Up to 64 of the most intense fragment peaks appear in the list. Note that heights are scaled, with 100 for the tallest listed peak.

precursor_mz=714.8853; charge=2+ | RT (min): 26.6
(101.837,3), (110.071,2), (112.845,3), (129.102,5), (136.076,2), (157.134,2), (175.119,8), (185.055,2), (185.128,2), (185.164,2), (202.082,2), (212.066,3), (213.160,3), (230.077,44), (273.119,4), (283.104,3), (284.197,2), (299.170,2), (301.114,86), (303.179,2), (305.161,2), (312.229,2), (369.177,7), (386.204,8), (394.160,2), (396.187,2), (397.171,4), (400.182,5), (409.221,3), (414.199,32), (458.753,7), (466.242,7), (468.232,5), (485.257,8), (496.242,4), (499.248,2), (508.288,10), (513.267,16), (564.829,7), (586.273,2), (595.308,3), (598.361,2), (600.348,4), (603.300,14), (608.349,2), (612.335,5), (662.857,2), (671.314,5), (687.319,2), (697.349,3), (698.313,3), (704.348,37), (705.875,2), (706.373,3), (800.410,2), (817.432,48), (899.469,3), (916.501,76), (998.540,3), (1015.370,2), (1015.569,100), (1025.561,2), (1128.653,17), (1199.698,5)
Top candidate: DNAIVVITHYQR (confidence 0.99)
Molecular formula: C63H101N19O19
Calculated mass: 1427.7521 Da
Bond coverage: 10 of 11
From protein: FeS assembly ATPase SufC (Celly_1514, F0R9K6)
Location: 195-206
Organism: Cellulophaga lytica
Peak assignments: 175.119 -> y1, 303.179 -> y2, 466.242 -> y3, 603.300 -> y4, 704.348 -> y5, 817.432 -> y6, 409.221 -> y6++, 916.501 -> y7, 458.753 -> y7++, 1015.569 -> y8, 508.288 -> y8++, 1128.653 -> y9, 564.829 -> y9++, 1199.698 -> y10, 600.348 -> y10++, 230.077 -> b2, 301.114 -> b3, 414.199 -> b4, 513.267 -> b5, 612.335 -> b6, 586.273 -> y4-NH3, 687.319 -> y5-NH3, 800.410 -> y6-NH3, 899.469 -> y7-NH3, 998.540 -> y8-NH3, 212.066 -> b2-H2O, 283.104 -> b3-H2O, 396.187 -> b4-H2O, 397.171 -> b4-NH3, 496.242 -> b5-NH3, 595.308 -> b6-NH3, 202.082 -> a2, 273.119 -> a3, 386.204 -> a4, 705.875 -> p-H2O++, 706.373 -> p-NH3++, 157.134 -> internal AI-CO, 185.128 -> internal AI, 185.164 -> internal IV-CO, 213.160 -> internal IV, 284.197 -> internal AIV, 299.170 -> internal NAI, 312.229 -> internal IVV, 110.071 -> imm. H, 136.076 -> imm. Y

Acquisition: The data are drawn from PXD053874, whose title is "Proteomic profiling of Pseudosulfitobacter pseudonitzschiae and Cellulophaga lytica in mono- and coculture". Species listed for the study: Cellulophaga lytica and Pseudosulfitobacter pseudonitzschiae. The proteins had been digested by trypsin. MS2 spectra: HCD, acquired on Orbitrap Exploris 480.